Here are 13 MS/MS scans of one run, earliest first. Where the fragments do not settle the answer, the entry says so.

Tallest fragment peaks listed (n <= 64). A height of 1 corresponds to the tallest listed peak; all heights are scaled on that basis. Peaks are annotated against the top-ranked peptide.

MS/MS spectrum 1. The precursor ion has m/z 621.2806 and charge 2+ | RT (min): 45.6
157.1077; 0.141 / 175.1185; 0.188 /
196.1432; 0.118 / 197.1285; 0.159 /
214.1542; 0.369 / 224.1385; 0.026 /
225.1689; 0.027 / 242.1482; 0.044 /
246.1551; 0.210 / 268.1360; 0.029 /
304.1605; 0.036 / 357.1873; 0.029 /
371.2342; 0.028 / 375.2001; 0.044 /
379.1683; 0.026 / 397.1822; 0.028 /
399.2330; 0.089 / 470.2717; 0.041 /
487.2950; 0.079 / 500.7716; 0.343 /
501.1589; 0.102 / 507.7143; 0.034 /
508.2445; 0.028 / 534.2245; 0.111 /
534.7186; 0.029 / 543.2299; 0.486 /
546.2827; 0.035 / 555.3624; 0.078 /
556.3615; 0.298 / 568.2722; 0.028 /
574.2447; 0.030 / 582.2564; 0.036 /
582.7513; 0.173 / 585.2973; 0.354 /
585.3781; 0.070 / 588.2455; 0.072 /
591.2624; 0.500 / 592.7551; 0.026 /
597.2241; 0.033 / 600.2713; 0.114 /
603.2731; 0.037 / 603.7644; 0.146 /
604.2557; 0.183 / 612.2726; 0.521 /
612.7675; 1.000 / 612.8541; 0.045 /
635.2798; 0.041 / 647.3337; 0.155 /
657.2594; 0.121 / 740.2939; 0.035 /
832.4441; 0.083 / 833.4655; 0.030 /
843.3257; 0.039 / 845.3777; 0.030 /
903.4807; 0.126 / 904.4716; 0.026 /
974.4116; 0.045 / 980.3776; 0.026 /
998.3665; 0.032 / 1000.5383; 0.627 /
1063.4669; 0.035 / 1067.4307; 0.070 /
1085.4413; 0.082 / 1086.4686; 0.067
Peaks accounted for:
m/z 157.1077: y1-H2O
m/z 175.1185: y1
m/z 246.1551: y2
m/z 371.2342: a3
m/z 379.1683: y3-H2O
m/z 397.1822: y3
m/z 399.2330: b3
m/z 470.2717: b4
m/z 534.2245: b9++
m/z 534.7186: y9-NH3++
m/z 543.2299: y9++
m/z 568.2722: b5-NH3
m/z 585.2973: b5
m/z 612.2726: precursor-H2O++
m/z 612.7675: precursor-NH3++
m/z 657.2594: y5
m/z 843.3257: y7
m/z 845.3777: b7
m/z 1067.4307: b9
m/z 1085.4413: y9
Potential peptides:
- RIEADMEEAR and a sodium ion in place of a proton (+21.982 Da), position not fixed by the fragments (90%)

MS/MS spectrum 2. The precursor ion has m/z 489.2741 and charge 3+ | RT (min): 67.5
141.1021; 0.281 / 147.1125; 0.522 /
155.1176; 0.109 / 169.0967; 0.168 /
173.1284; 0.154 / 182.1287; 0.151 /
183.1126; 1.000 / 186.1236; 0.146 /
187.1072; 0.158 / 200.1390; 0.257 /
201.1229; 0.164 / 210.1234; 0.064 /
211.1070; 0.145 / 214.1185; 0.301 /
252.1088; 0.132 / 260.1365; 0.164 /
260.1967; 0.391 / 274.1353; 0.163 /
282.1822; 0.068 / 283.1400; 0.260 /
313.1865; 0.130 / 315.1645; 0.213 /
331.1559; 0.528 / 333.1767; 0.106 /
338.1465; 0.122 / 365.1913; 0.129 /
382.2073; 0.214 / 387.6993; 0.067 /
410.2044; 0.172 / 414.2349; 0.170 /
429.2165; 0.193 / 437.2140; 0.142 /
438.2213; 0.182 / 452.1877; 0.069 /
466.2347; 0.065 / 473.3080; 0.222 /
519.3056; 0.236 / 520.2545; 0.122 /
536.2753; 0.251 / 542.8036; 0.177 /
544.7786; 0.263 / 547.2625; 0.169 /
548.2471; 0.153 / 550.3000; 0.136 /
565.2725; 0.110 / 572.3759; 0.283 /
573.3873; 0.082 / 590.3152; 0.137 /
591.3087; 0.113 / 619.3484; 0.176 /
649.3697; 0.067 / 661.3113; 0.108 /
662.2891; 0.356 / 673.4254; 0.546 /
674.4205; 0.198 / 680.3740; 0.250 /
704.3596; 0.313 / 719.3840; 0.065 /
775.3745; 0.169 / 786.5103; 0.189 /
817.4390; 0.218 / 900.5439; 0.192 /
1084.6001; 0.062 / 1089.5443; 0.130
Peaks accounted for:
m/z 147.1125: y1
m/z 173.1284: internal TV-CO
m/z 183.1126: internal TV-H2O
m/z 186.1236: internal VN-CO
m/z 200.1390: a2
m/z 201.1229: internal TV
m/z 210.1234: b2-H2O
m/z 211.1070: b2-NH3
m/z 214.1185: internal VN
m/z 252.1088: internal HN
m/z 260.1967: y2
m/z 274.1353: b5-H2O++
m/z 283.1400: b5++
m/z 313.1865: internal VNV
m/z 315.1645: internal TVN
m/z 331.1559: b6-H2O++
m/z 338.1465: internal AEH
m/z 365.1913: internal HNI
m/z 387.6993: b7-H2O++
m/z 410.2044: b4-H2O
m/z 414.2349: internal TVNV
m/z 437.2140: internal VAEH
m/z 438.2213: b8-H2O++
m/z 452.1877: internal AEHN
m/z 473.3080: y4
m/z 519.3056: y9++
m/z 544.7786: b10-H2O++
m/z 547.2625: b5-H2O
m/z 548.2471: b5-NH3
m/z 565.2725: b5
m/z 572.3759: y5
m/z 619.3484: y11++
m/z 661.3113: b6-H2O
m/z 662.2891: b6-NH3
m/z 673.4254: y6
m/z 775.3745: b7-NH3
m/z 786.5103: y7
m/z 900.5439: y8
Potential peptides:
- QVAEHNITVNVLK via the M+1 peak (90%)
Share of listed intensity explained: 69%
Residues whose order the peaks leave open: Q1-V2, A3-E4, N10-V11

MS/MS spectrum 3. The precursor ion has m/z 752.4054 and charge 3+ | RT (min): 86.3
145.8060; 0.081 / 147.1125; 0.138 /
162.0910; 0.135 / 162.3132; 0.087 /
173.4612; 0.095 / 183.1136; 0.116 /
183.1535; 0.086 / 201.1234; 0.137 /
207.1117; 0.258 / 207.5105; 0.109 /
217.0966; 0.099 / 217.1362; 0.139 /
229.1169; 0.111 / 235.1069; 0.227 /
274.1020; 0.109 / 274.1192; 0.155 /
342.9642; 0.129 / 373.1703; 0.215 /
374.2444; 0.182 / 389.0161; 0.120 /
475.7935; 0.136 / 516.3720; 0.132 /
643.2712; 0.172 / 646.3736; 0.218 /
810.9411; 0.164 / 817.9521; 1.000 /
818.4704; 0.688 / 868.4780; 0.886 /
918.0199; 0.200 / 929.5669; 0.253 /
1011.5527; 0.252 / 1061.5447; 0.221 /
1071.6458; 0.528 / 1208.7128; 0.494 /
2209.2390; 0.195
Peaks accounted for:
m/z 147.1125: y1
m/z 183.1136: internal VT-H2O
m/z 201.1234: internal VT
m/z 207.1117: a2
m/z 217.0966: b2-H2O
m/z 229.1169: internal EV
m/z 235.1069: b2
m/z 274.1020: internal SGE
m/z 274.1192: b3-H2O
m/z 373.1703: internal SGEV
m/z 374.2444: y4
m/z 817.9521: y16++
m/z 868.4780: y17++
m/z 918.0199: y18++
m/z 929.5669: y9
m/z 1071.6458: y11
m/z 1208.7128: y12
Potential peptides:
- FSGEVTPESLHAAGLISK(cam)GAVK (35%)

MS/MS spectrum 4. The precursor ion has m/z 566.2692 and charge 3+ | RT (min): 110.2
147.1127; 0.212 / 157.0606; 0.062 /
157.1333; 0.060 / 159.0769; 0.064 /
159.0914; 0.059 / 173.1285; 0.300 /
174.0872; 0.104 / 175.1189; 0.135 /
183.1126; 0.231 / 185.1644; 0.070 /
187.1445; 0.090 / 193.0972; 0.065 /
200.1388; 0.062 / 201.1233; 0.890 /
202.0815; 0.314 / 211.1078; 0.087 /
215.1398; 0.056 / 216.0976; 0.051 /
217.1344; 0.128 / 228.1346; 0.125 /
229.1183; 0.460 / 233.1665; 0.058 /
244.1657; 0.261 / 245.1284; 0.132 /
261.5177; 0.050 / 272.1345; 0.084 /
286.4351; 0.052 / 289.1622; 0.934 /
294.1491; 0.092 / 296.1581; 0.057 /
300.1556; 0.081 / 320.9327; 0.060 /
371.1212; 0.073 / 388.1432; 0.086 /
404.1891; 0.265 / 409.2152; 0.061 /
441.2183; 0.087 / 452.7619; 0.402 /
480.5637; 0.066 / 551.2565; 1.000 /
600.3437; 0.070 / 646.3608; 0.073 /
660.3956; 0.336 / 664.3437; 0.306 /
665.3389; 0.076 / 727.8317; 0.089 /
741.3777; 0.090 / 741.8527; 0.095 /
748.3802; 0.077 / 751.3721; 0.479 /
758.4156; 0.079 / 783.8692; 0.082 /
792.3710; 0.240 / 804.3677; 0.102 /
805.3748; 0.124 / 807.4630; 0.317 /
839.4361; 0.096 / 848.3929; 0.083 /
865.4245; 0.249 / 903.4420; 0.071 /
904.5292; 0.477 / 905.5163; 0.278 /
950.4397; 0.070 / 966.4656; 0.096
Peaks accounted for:
m/z 174.0872: a2
m/z 175.1189: y1
m/z 202.0815: b2
m/z 245.1284: a3
m/z 272.1345: y2-NH3
m/z 289.1622: y2
m/z 300.1556: internal ADL
m/z 371.1212: b4-NH3
m/z 388.1432: b4
m/z 404.1891: y3
m/z 551.2565: y4
m/z 664.3437: y5
m/z 751.3721: y6
m/z 848.3929: y7-NH3
m/z 865.4245: y7
m/z 966.4656: y8
Potential peptides:
- NSADLASATNSLFDNR via the M+1 peak (99%)
Share of listed intensity explained: 38%
Residues whose order the peaks leave open: N1-S2, A3-D4, L5-A8

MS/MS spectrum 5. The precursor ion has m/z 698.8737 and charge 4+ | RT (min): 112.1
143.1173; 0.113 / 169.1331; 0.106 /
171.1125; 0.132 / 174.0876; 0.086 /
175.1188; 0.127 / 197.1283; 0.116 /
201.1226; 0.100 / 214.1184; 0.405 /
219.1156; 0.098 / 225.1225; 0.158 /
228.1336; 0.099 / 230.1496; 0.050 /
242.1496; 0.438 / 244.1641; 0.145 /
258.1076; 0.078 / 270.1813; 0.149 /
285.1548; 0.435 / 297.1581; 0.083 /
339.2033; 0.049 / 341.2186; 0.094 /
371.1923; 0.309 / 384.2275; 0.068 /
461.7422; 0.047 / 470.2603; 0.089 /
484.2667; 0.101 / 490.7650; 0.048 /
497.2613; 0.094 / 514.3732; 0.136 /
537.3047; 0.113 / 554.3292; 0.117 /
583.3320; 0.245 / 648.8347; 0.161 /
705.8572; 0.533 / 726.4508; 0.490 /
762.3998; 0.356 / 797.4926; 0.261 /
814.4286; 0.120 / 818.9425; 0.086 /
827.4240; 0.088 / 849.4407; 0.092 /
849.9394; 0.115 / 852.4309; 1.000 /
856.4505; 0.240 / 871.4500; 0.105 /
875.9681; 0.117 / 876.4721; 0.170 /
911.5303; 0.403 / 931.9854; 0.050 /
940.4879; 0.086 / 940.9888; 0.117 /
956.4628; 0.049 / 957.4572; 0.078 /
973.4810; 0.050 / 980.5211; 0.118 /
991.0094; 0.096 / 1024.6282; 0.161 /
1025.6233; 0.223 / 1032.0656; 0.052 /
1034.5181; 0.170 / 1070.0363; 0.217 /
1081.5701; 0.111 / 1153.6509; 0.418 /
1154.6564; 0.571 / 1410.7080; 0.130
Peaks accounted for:
m/z 143.1173: internal AV-CO
m/z 171.1125: internal AV
m/z 175.1188: y1
m/z 214.1184: b2
m/z 228.1336: internal NL
m/z 230.1496: internal TK
m/z 270.1813: internal VGL
m/z 285.1548: b3
m/z 341.2186: internal NLI
m/z 384.2275: b4
m/z 470.2603: internal ENLI
m/z 484.2667: y4
m/z 490.7650: y9++
m/z 537.3047: b6-NH3
m/z 554.3292: b6
m/z 583.3320: y5
m/z 648.8347: y13++
m/z 705.8572: y14++
m/z 762.3998: y15++
m/z 818.9425: y16++
m/z 849.4407: b26+++
m/z 852.4309: y8
m/z 875.9681: y17++
m/z 876.4721: y17++ 13C
m/z 940.4879: y18++
m/z 940.9888: y18++ 13C
m/z 980.5211: y9
m/z 991.0094: y19++
m/z 1034.5181: y20++
m/z 1070.0363: y21++
m/z 1081.5701: y10
m/z 1410.7080: y14
Potential peptides:
- VNAVGLVASTENLINGSATKPGDVHTAR via the M+1 peak (99%)
Share of listed intensity explained: 52%
Residues whose order the peaks leave open: V1-N2, G5-L6, G16-A18, P21-D23, H25-T26

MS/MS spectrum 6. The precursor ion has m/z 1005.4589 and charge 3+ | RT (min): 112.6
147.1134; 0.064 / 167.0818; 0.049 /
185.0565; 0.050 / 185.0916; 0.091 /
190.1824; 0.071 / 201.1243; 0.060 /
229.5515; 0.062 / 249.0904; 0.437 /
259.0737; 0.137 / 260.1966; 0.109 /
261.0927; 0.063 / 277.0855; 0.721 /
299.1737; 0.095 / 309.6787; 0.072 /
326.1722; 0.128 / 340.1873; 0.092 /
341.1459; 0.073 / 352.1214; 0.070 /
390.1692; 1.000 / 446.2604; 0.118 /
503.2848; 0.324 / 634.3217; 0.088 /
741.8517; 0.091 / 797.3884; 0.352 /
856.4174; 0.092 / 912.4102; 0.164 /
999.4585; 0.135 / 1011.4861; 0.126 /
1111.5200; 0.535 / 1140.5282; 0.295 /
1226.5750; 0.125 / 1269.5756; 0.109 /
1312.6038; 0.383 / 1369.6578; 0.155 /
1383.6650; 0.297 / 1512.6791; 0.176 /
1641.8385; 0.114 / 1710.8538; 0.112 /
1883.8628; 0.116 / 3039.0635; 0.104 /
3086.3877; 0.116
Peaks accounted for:
m/z 147.1134: y1
m/z 201.1243: internal IS
m/z 249.0904: a2
m/z 259.0737: b2-H2O
m/z 260.1966: y2
m/z 277.0855: b2
m/z 326.1722: b3-CH4SO
m/z 340.1873: internal PEL
m/z 341.1459: internal NPE
m/z 390.1692: b3
m/z 446.2604: y4
m/z 503.2848: y5
m/z 634.3217: y6
m/z 797.3884: y7
m/z 912.4102: y8
m/z 999.4585: precursor-NH3+++
m/z 1011.4861: y9
m/z 1111.5200: y20++
m/z 1140.5282: y10
m/z 1312.6038: y24++
m/z 1710.8538: y15
Potential peptides:
- M(ox)EISSNNPELGDAKEEIEVDYMGGEIK via the M+1 peak (90%)
Share of listed intensity explained: 72%
Residues whose order the peaks leave open: M1-E2, S4-N7, P8-D12, A13-I17, G24-E25

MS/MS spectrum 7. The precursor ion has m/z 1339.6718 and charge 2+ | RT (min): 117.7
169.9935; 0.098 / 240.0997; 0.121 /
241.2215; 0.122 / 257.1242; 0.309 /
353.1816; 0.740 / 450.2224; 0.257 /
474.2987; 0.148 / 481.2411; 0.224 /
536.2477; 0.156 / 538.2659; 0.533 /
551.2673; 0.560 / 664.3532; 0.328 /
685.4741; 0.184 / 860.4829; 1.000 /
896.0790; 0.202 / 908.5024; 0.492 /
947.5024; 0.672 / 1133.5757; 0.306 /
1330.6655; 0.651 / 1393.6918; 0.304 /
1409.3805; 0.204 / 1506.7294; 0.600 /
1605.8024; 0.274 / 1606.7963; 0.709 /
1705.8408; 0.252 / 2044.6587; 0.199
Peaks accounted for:
m/z 240.0997: b2-NH3
m/z 257.1242: b2
m/z 353.1816: b3-NH3
m/z 450.2224: y4
m/z 481.2411: b5-NH3
m/z 538.2659: b6-NH3
m/z 551.2673: y5
m/z 664.3532: y6
m/z 860.4829: y8
m/z 947.5024: y9
m/z 1133.5757: y11
m/z 1330.6655: precursor-NH3++
m/z 1506.7294: y15
m/z 1605.8024: y16
m/z 1606.7963: y16 13C
Potential peptides:
- QQLAGGVDGFVVNGTTGESPVLTSSEK via the M+1 peak (90%)
Share of listed intensity explained: 76%
Residues whose order the peaks leave open: L3-V11, N13-T16, G17-E18, P20-V21, S24-K27

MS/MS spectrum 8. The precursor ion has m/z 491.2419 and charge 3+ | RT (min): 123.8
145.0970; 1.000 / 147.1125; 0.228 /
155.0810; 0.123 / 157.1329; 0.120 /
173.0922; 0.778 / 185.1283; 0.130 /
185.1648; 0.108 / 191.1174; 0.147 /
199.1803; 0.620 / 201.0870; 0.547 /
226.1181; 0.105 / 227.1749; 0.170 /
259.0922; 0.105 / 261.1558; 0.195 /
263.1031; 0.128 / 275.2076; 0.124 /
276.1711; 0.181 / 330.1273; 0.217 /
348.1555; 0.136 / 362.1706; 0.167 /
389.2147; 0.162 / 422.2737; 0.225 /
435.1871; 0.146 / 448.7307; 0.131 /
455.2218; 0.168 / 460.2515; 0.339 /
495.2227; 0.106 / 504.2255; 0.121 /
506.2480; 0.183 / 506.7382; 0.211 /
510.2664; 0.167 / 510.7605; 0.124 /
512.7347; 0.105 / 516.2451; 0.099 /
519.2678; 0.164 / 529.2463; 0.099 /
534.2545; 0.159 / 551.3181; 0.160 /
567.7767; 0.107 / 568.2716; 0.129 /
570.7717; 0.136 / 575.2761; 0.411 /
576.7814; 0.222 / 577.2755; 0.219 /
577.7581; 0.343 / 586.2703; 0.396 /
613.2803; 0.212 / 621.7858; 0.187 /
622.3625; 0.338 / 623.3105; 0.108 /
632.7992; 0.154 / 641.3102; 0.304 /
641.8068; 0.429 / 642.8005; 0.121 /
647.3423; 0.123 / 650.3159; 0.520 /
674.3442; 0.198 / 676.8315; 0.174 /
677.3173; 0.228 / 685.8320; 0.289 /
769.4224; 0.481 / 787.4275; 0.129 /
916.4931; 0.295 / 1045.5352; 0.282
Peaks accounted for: none
Potential peptides: unknown

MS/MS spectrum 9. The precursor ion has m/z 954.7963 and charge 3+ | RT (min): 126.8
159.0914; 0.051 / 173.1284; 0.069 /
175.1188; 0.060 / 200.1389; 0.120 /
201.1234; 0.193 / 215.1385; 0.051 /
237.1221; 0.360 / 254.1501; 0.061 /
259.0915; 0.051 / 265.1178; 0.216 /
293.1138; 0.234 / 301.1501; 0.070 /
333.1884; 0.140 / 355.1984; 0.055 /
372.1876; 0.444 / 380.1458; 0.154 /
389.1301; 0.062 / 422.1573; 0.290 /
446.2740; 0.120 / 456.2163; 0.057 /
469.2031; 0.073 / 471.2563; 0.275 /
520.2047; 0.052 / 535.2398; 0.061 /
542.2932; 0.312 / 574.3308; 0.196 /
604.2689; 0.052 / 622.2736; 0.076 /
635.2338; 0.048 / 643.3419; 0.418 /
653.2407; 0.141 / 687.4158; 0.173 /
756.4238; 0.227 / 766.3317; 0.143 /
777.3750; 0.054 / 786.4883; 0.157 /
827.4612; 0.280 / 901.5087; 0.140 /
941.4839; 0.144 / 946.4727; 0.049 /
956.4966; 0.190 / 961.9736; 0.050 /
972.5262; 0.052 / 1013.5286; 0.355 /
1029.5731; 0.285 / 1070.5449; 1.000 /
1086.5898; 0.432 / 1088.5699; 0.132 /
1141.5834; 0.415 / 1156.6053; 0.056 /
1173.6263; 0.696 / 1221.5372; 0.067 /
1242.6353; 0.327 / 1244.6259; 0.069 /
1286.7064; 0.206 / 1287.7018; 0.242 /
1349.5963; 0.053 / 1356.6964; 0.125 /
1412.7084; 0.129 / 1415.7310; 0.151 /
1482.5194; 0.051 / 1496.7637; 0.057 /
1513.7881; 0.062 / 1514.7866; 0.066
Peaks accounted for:
m/z 215.1385: internal LT
m/z 237.1221: a2
m/z 265.1178: b2
m/z 301.1501: y3
m/z 372.1876: y4
m/z 380.1458: b3
m/z 389.1301: internal DSAD
m/z 471.2563: y5
m/z 520.2047: b5-H2O
m/z 542.2932: y6
m/z 635.2338: b6-H2O
m/z 643.3419: y7
m/z 653.2407: b6
m/z 756.4238: y8
m/z 766.3317: b7
m/z 827.4612: y9
m/z 956.4966: y10
m/z 1013.5286: y11
m/z 1070.5449: y12
m/z 1141.5834: y13
m/z 1221.5372: b12
m/z 1242.6353: y14
m/z 1349.5963: b13
m/z 1496.7637: y17-NH3
m/z 1513.7881: y17
m/z 1514.7866: y17 13C
Potential peptides:
- TYDSADLNGGNLQTGLTAGGEALTAVAN(-nh3)GK (70%)

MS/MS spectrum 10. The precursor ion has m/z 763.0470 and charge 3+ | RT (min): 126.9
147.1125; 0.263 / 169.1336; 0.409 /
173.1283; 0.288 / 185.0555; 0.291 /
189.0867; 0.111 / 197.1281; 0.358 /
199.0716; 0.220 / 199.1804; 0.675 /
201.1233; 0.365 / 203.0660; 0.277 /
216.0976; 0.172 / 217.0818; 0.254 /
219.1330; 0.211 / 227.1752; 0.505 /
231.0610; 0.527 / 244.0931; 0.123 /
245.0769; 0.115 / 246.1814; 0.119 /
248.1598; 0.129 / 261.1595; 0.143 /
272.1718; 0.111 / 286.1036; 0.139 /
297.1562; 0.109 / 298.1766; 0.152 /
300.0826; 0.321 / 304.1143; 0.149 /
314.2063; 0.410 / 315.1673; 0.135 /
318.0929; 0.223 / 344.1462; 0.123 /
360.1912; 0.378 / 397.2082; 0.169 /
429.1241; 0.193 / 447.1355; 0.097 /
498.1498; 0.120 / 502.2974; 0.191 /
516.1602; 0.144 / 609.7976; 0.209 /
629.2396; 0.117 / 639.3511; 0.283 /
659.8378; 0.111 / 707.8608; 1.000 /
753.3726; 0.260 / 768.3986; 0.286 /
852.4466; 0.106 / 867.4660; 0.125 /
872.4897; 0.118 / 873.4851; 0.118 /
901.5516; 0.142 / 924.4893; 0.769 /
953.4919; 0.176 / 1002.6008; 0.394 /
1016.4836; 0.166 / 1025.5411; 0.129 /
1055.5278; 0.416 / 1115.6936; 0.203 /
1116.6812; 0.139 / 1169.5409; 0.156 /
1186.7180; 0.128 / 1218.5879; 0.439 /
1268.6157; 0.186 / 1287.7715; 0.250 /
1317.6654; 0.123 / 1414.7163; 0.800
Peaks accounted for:
m/z 147.1125: y1
m/z 298.1766: b3-H2O
m/z 397.2082: y3
m/z 753.3726: y6
m/z 852.4466: y7
m/z 953.4919: y8
m/z 1268.6157: y11-H2O
Potential peptides:
- TTIFLTSM(ox)SDFATVNEIYSK via the M+3 peak (70%)

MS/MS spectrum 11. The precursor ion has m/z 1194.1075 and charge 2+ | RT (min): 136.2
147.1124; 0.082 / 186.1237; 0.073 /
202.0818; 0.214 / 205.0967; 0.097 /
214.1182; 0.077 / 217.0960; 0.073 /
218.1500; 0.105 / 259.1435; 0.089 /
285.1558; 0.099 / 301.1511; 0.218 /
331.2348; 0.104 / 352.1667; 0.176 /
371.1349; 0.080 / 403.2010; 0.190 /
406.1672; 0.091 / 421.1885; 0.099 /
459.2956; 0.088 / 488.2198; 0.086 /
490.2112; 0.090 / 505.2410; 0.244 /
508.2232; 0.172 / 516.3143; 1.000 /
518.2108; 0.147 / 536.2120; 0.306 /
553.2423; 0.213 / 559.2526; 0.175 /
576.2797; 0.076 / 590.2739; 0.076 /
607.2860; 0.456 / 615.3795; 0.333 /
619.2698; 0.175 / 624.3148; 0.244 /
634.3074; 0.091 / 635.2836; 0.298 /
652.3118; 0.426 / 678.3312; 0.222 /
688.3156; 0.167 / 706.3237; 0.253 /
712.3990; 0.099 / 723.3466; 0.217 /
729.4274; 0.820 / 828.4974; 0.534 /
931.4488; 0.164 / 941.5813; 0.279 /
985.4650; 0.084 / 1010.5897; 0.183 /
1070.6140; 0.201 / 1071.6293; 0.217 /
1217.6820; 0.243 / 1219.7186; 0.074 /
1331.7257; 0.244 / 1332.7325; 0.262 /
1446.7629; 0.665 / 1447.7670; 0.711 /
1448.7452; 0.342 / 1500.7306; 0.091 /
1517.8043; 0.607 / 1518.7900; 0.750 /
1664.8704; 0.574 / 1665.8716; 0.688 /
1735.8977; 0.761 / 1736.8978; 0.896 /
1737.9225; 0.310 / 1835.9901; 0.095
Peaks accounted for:
m/z 147.1124: y1
m/z 186.1237: internal NV-CO
m/z 202.0818: internal SN
m/z 205.0967: b2
m/z 214.1182: internal NV
m/z 218.1500: y2
m/z 285.1558: internal NVA
m/z 301.1511: internal SNV
m/z 331.2348: y3
m/z 352.1667: b3
m/z 421.1885: b4-H2O
m/z 459.2956: y4
m/z 516.3143: y5
m/z 536.2120: b5-NH3
m/z 553.2423: b5
m/z 615.3795: y6
m/z 624.3148: a6
m/z 634.3074: b6-H2O
m/z 635.2836: b6-NH3
m/z 652.3118: b6
m/z 706.3237: b7-NH3
m/z 712.3990: y7-NH3
m/z 723.3466: b7
m/z 729.4274: y7
m/z 828.4974: y8
m/z 941.5813: y9
m/z 1070.6140: y10
m/z 1217.6820: y11
m/z 1331.7257: y12
m/z 1332.7325: y12 13C
m/z 1446.7629: y13
m/z 1447.7670: y13 13C
m/z 1517.8043: y14
m/z 1664.8704: y15
m/z 1665.8716: y15 13C
m/z 1735.8977: y16
m/z 1736.8978: y16 13C
Potential peptides:
- FGFSNVAFAN(deam)NFEIVNVGQLAK (60%)
- FGFSNVAFANN(deam)FEIVNVGQLAK (40%)
The fragments leave the site open.

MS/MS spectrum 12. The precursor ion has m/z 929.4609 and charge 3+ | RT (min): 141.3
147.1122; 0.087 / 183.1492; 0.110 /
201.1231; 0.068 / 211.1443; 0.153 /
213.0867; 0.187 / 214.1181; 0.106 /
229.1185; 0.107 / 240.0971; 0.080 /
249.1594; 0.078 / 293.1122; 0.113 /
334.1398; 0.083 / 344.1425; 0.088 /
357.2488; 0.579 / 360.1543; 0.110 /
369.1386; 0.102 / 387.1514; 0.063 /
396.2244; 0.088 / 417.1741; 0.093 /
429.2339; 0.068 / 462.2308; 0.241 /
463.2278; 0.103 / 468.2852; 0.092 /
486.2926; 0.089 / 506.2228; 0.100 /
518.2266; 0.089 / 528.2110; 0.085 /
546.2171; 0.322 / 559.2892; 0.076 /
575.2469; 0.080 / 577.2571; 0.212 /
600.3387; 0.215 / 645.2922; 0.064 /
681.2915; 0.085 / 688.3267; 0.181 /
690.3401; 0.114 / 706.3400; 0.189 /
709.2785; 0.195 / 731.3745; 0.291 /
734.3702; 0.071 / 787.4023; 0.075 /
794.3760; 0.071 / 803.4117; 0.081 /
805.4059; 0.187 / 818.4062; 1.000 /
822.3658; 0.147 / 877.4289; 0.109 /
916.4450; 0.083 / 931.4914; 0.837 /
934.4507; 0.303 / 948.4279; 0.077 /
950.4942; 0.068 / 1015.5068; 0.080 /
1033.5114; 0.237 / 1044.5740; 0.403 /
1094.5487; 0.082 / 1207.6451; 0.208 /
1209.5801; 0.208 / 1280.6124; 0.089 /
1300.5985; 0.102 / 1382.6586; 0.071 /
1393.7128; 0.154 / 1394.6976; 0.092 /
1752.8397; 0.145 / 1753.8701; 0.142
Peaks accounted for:
m/z 147.1122: y1
m/z 183.1492: internal PL-CO
m/z 201.1231: internal SL
m/z 211.1443: internal PL
m/z 213.0867: internal PD
m/z 214.1181: b3
m/z 229.1185: internal VE
m/z 293.1122: internal YE
m/z 334.1398: internal FGE
m/z 357.2488: y3
m/z 360.1543: internal PDF
m/z 417.1741: internal PDFG
m/z 429.2339: internal ESLV
m/z 468.2852: y4-H2O
m/z 486.2926: y4
m/z 506.2228: b5
m/z 546.2171: internal PDFGE
m/z 575.2469: b6-H2O
m/z 600.3387: y5
m/z 688.3267: b7-H2O
m/z 706.3400: b7
m/z 709.2785: internal PDFGEY
m/z 731.3745: y6
m/z 787.4023: b8-H2O
m/z 805.4059: b8
m/z 818.4062: y7
m/z 916.4450: b9-H2O
m/z 931.4914: y8
m/z 934.4507: b9
m/z 1015.5068: b10-H2O
m/z 1033.5114: b10
m/z 1044.5740: y9
m/z 1207.6451: y10
m/z 1393.7128: y12
m/z 1752.8397: y15
Potential peptides:
- AAAYESLVEVPDFGEYLISMNEPLK via the M+1 peak (99%)
Share of listed intensity explained: 71%
Residues whose order the peaks leave open: Y4-E5, S6-L7, P11-F13, G14-E15, P23-L24

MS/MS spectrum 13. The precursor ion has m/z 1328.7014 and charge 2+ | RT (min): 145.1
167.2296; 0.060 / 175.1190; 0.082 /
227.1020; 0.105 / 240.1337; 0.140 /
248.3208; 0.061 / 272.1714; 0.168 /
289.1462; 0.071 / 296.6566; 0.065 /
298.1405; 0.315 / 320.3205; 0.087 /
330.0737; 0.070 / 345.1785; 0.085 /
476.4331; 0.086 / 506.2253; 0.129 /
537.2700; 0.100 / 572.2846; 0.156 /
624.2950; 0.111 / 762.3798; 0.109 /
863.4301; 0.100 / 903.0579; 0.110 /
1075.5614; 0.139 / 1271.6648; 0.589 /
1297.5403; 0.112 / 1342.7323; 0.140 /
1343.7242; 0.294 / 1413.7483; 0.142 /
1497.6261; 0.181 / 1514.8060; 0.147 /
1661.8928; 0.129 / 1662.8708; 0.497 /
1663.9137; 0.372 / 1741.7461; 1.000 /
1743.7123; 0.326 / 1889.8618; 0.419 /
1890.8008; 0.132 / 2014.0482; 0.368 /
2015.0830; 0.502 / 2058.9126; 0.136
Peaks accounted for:
m/z 240.1337: b3-H2O
m/z 298.1405: internal PEA
m/z 345.1785: b4
m/z 537.2700: internal PEAPAA
m/z 624.2950: b7-H2O
m/z 863.4301: b10-H2O
m/z 1075.5614: y8
m/z 1271.6648: y10
m/z 1342.7323: y11
m/z 1343.7242: y11 13C
m/z 1413.7483: y12
m/z 1514.8060: y13
m/z 1661.8928: y14
m/z 2014.0482: y18
Potential peptides:
- GSISPEAPAALFTAAPVEQWMQLLK via the M+1 peak (90%)
Share of listed intensity explained: 36%
Residues whose order the peaks leave open: G1-S4, P5-A7, P8-L11, P16-V17, E18-K25

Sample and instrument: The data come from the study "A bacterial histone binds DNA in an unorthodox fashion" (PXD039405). The study tests whether the histone-fold protein Bd0055 is an abundant chromatin component in the predatory bacterium Bdellovibrio bacteriovorus. Label-free proteomics was done on whole cell extracts of attack-phase cells and on sucrose-gradient fractions (soluble top fraction versus nucleoid fraction) to measure protein abundance and nucleoid enrichment. This deposit holds whole cell extract runs and top-fraction runs, each in duplicate. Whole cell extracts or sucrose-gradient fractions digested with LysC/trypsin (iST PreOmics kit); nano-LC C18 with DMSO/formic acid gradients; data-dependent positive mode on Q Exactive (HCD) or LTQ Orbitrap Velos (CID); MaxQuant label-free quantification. Sample details: organism: Bdellovibrio bacteriovorus; material: cells; extract: whole cell extract; method: Q Exactive, HCD, 120 min gradient. The digesting enzyme was trypsin. Fragmentation by HCD.